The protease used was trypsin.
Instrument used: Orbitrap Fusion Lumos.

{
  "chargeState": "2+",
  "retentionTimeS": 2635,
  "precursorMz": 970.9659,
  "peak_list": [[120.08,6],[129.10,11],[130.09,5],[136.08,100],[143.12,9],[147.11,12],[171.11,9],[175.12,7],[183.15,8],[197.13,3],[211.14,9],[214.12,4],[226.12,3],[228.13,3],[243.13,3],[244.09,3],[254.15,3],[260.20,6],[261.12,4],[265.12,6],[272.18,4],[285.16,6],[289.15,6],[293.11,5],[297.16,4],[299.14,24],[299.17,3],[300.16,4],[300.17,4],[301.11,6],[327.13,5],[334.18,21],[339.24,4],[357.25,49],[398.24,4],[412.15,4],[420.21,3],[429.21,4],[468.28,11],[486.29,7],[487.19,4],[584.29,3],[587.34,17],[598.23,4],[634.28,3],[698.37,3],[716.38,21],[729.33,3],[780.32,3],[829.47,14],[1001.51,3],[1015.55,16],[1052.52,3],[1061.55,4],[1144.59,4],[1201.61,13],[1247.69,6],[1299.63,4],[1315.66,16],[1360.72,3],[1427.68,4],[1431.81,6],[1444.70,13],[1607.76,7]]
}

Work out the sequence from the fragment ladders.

A precursor at m/z 970.9659 with charge 2+ means a neutral mass of 1939.917 Da.

The y-ion series, read from the C-terminus, with a start of 19.018 (water plus a proton):
y1 147.11: +128.09 = K
y2 260.20: +113.09 = L/I
y3 357.25: +97.05 = P
y4 486.29: +129.04 = E
y5 587.34: +101.05 = T
y6 716.38: +129.04 = E
y7 829.47: +113.09 = L/I
y8 1015.55: +186.08 = W
y9 1144.59: +129.04 = E
y10 1201.61: +57.02 = G
y11 1315.66: +114.05 = N
y12 1444.70: +129.04 = E
y13 1607.76: +163.06 = Y
Beyond the last y ion, up to the whole peptide (MH+): 333.16 = a gap that may be F + W (this step gives no order)

b ions read from the N-terminal end; the starting point is a proton (1.007):
b2 171.11: +170.10 = a gap that may be A + V, or G + L/I (this step gives no order)
b3 334.18: +163.07 = Y

That gives [170.10 Da]YYENGEWLETEPLK; these steps do not settle the rest. L = Leu or Ile.

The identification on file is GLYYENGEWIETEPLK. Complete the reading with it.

170.10: GL, 170.106 by calculation
Peptide mass: 1939.920 Da (calculated).

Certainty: secure
Identified fragments: y1-18 129.10; y1-17 130.09; Y immonium 136.08; a2 143.12; y1 147.11; b2 171.11; int. PL-28 183.15; int. PL 211.14; int. IE 243.13; int. EN 244.09; y2 260.20; int. YE-28 265.12; int. WI-28 272.18; int. YE 293.11; int. YY-28 299.14; int. WI 300.17; int. ENG 301.11; int. YY 327.13; b3 334.18; y3-18 339.24; y3 357.25; int. EWI 429.21; y4-18 468.28; y4 486.29; int. NGEW 487.19; y5 587.34; y6-18 698.37; y6 716.38; b7-17 780.32; y7 829.47; y8 1015.55; y9 1144.59; y10 1201.61; y11 1315.66; y12-17 1427.68; y12 1444.70; y13 1607.76